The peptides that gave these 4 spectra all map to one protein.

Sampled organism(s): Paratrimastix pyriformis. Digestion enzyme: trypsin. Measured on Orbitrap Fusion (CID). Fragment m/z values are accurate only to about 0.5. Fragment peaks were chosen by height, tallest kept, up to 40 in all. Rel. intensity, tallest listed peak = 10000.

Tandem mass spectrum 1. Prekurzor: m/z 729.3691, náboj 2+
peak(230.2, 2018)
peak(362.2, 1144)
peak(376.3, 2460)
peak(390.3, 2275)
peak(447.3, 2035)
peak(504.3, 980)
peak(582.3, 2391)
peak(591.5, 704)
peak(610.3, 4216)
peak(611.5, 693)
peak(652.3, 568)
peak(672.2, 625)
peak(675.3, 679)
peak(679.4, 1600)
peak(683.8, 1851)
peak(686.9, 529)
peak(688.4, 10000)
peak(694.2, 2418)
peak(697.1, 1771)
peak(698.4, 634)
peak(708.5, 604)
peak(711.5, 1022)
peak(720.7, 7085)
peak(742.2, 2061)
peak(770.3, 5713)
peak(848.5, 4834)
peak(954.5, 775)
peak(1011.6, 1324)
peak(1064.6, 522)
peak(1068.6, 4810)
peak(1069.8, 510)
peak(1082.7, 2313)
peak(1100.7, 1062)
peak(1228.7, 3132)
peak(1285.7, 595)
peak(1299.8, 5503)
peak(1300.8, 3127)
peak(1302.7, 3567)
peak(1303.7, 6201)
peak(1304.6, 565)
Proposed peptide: [+229.1629]-C[+57.0215]GYC[+57.0215]PSQK[+229.1629]
Match confidence: 0.99
Fragment matches: y4 (688.4) | p-H2O^2 (720.7) | b4 (770.3) | y5 (848.5) | y7 (1068.6) | b3 (610.3) | y1 (376.3) | a3 (582.3) | b1 (390.3) | b2 (447.3) | y6 (1011.6) | a1 (362.2) | y2 (504.3) | b6 (954.5) | y3 (591.5) | b7-H2O (1064.6) | y7 13C (1069.8)

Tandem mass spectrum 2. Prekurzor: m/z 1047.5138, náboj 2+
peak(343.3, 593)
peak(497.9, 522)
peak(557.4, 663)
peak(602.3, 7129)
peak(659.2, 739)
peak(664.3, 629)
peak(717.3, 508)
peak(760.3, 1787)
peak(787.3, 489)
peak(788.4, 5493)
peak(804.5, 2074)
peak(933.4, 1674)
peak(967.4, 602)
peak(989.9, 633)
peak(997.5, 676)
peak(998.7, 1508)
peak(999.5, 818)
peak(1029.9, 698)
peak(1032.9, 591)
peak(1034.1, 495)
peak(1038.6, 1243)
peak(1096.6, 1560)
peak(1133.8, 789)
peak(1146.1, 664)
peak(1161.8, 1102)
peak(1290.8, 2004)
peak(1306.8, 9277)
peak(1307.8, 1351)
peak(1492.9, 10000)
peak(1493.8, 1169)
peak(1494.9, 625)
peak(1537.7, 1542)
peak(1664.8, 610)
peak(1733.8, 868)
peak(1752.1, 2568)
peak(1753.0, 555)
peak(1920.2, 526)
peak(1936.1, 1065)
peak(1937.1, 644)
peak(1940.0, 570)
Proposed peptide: [+229.1629]-LSGDGEPLYESC[+57.0215]PVWR
Match confidence: 0.99
Fragment matches: y12 (1492.9) | y10 (1306.8) | b4 (602.3) | b6 (788.4) | y15 (1752.1) | y6 (804.5) | b10 (1290.8) | a6 (760.3) | y7 (933.4) | y8 (1096.6) | b12 (1537.7) | b8 (998.7) | y10 13C (1307.8) | p-H2O^2 (1038.6) | y12 13C (1493.8) | b9 (1161.8) | b14 (1733.8) | b8 13C (999.5) | a9 (1133.8) | b5 (659.2) | y4 (557.4) | y14 (1664.8) | y15 13C (1753.0) | b15 (1920.2) | y5 (717.3) | y6-NH3 (787.3)

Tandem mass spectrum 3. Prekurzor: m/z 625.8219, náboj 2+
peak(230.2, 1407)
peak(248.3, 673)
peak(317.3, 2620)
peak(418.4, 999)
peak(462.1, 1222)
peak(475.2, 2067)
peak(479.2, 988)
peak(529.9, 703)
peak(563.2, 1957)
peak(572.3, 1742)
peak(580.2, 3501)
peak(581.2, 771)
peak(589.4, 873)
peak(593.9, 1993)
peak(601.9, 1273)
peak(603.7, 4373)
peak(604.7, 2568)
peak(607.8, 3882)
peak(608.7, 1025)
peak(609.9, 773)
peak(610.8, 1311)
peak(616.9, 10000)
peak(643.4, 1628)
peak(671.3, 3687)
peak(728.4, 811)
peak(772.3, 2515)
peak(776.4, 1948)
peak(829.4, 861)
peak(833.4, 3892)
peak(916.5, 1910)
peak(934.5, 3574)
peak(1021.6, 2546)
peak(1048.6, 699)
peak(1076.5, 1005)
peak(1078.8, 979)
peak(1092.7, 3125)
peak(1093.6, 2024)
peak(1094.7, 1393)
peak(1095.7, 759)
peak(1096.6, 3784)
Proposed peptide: [+229.1629]-STGPVTGSC[+57.0215]R
Match confidence: 0.99
Fragment matches: p-H2O^2 (616.9) | y8 (833.4) | b5 (671.3) | y9 (934.5) | y5 (580.2) | b1 (317.3) | b6 (772.3) | b3 (475.2) | y5-NH3 (563.2) | y7 (776.4) | b8 (916.5) | b4 (572.3) | a5 (643.4) | y4-NH3 (462.1) | b9 (1076.5) | b2 (418.4) | y4 (479.2) | b7 (829.4) | y5 13C (581.2) | a9 (1048.6)

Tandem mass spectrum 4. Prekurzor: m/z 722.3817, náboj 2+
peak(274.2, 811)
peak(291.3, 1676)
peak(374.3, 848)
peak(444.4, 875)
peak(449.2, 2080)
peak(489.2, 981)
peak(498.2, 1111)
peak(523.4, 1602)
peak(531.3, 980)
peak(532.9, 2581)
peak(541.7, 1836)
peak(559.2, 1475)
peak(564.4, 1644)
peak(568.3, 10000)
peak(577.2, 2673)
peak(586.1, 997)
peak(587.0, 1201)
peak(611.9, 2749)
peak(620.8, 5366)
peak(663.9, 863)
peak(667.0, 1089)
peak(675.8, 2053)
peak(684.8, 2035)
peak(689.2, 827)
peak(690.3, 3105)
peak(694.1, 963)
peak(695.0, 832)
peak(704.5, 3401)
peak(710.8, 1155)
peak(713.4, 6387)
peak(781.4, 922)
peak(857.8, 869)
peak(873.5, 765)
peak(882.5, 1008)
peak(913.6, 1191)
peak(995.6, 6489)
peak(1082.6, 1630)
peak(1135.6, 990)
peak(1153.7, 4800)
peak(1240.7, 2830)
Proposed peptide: [+229.1629]-TLSYSTLSASQG
Match confidence: 0.99
Fragment matches: b7 (995.6) | p-H2O^2 (713.4) | b9 (1153.7) | b10 (1240.7) | y5 (449.2) | y3 (291.3) | b8 (1082.6) | y9 (913.6) | b6 (882.5) | b9-H2O (1135.6) | b3 (531.3) | b5 (781.4) | b2 (444.4) | y3-NH3 (274.2)

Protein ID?
CRE-TAG-53 protein (PAPYR_2922, A0ABQ8UND7).

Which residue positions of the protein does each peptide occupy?
LSGDGEPLYESCPVWR (368-383), CGYCPSQK (463-470), STGPVTGSCR (533-542), TLSYSTLSASQG (648-659).

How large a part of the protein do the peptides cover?
Covered residues: 46/665 (7%).